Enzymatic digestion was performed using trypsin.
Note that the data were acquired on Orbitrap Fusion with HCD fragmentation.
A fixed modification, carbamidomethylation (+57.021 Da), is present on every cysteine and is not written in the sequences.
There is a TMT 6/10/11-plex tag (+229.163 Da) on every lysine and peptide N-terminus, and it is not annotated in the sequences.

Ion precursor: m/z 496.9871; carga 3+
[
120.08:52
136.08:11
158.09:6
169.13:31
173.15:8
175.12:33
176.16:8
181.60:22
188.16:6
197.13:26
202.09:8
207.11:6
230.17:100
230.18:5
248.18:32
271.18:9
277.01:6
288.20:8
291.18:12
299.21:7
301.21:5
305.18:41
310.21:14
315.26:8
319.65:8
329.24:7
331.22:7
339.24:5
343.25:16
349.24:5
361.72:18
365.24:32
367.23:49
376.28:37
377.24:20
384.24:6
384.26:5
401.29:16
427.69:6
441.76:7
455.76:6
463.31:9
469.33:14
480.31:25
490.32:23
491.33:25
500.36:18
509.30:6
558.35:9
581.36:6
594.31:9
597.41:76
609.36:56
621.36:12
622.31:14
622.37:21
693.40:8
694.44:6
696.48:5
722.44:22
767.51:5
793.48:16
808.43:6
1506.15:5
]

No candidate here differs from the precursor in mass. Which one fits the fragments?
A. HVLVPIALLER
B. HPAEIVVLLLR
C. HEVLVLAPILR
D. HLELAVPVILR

It's D: HLELAVPVILR.

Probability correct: 99%
Identified fragments: 175.12 (y1); 288.20 (y2); 401.29 (y3); 500.36 (y4); 597.41 (y5); 299.21 (y5^2); 696.48 (y6); 767.51 (y7); 384.26 (y7^2); 367.23 (b1); 480.31 (b2); 609.36 (b3); 305.18 (b3^2); 722.44 (b4); 361.72 (b4^2); 793.48 (b5); 158.09 (y1-NH3); 271.18 (y2-NH3); 339.24 (a1); 581.36 (a3); 694.44 (a4); 310.21 (internal PVI); 230.17 (intact tag)